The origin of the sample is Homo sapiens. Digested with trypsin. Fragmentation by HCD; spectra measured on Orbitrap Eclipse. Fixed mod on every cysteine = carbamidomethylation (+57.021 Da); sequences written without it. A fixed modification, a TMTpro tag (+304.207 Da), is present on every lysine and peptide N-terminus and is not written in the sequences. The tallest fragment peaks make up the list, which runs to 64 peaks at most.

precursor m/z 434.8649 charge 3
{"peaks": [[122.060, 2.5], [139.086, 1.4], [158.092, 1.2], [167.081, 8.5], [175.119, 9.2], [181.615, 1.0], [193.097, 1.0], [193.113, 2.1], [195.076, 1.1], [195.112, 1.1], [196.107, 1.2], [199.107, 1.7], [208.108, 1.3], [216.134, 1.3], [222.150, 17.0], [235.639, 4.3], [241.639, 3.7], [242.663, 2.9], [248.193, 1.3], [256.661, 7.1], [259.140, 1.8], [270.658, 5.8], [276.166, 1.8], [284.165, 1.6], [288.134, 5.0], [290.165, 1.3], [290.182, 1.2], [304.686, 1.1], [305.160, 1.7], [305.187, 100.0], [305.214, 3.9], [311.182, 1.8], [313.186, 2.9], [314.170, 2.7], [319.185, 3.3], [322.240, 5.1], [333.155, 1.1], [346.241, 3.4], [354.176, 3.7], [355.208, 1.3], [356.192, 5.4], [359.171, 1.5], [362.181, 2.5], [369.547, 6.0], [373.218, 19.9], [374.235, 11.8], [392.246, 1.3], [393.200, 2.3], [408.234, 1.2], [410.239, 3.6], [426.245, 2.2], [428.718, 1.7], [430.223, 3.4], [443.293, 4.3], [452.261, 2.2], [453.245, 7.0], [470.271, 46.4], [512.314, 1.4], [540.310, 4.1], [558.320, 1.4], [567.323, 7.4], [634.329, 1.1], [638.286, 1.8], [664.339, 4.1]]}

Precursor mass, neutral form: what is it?
First m/z − 1.00728, then × 3: 1301.573 Da.

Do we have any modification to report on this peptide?
Yes, the peptide has phosphorylation on S1 and phosphorylation on S3.

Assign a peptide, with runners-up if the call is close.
{"S(ph)PS(ph)PPPTR": "99%"}

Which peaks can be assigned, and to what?
y1-NH3 at 158.09, y1 at 175.12, y4++ at 235.64, y2-NH3 at 259.14, y2 at 276.17, y5++ at 284.17, intact tag at 305.21, y3-H2O at 355.21, y3-NH3 at 356.19, y3 at 373.22, y4-H2O at 452.26, y4-NH3 at 453.25, y4 at 470.27, y5 at 567.32, b3-H3PO4 at 638.29